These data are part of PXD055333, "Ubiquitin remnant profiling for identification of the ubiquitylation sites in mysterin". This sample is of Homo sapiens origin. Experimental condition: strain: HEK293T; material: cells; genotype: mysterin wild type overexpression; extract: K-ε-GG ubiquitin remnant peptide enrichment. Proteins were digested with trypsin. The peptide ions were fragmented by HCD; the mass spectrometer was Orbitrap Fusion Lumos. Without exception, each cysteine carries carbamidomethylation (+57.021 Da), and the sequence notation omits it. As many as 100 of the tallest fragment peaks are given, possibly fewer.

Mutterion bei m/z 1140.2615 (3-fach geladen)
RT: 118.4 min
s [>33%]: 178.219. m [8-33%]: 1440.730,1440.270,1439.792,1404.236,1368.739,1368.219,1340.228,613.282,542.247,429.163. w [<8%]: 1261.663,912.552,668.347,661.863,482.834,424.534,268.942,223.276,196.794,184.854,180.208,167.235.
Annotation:
429.163 → b_4
542.247 → b_5
613.282 → b_6
668.347 → y_6
1261.663 → y_22(2+)
1368.219 → y_25(2+)
Likeliest peptide: [+42.0106]-AEEGIAAGGVMDVNTALQEVLK[+114.0429]TALIHDGLAR (about even, 60%)
Precursor neutral mass: 3417.763 Da